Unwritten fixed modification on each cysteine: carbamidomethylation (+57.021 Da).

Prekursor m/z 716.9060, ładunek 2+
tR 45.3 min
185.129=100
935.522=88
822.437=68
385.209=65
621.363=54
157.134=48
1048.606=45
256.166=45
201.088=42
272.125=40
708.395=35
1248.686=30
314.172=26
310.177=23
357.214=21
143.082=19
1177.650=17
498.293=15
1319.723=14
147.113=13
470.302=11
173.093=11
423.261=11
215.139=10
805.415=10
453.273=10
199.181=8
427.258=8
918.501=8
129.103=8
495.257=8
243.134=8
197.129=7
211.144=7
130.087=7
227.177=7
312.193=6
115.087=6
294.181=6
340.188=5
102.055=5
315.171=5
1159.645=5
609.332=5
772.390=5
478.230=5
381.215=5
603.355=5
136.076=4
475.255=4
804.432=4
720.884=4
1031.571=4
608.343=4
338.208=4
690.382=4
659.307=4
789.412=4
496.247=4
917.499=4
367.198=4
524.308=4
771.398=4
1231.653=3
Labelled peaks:
* 102.055 = imm. E
* 115.087 = internal AA-CO
* 129.103 = y1-H2O
* 130.087 = y1-NH3
* 136.076 = imm. Y
* 143.082 = internal AA
* 147.113 = y1
* 157.134 = a2
* 173.093 = internal AE-CO
* 185.129 = b2
* 197.129 = internal TL-H2O
* 199.181 = internal IL-CO
* 201.088 = internal AE
* 215.139 = internal TL
* 227.177 = internal IL
* 243.134 = internal EI
* 256.166 = b3
* 272.125 = internal AAE
* 294.181 = internal PTL-H2O
* 310.177 = y2
* 312.193 = internal PTL
* 314.172 = internal AEI
* 357.214 = a4
* 367.198 = b4-H2O
* 385.209 = b4
* 423.261 = y3
* 427.258 = internal AEIL
* 470.302 = a5
* 475.255 = internal PTLY
* 498.293 = b5
* 524.308 = y4
* 603.355 = y5-H2O
* 621.363 = y5
* 690.382 = y6-H2O
* 708.395 = y6
* 804.432 = y7-H2O
* 805.415 = y7-NH3
* 822.437 = y7
* 918.501 = y8-NH3
* 935.522 = y8
* 1031.571 = y9-NH3
* 1048.606 = y9
* 1159.645 = y10-H2O
* 1177.650 = y10
* 1231.653 = y11-NH3
* 1248.686 = y11
* 1319.723 = y12
Sequences that fit: {"IAAEILNSPTLYK": "99%"}
Calculated monoisotopic mass: 1431.7973 Da
Error: +0.1 ppm
Share of listed intensity explained: 92%
Bond coverage: 12 of 12
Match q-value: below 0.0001
Source protein: Aspartate aminotransferase (FUG_LOCUS296850, A0A4U9FAG3)
Residues: 318-330
Protein's organism: Gibberella zeae
Neutral mass: 1431.797 Da
Order not fixed by the main ion series: none

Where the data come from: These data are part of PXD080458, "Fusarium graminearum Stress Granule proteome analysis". The biological source of the sample is Fusarium graminearum. Conditions of this sample: extract: stress granule-enriched fraction. The proteins were cleaved with trypsin. Run on Q Exactive.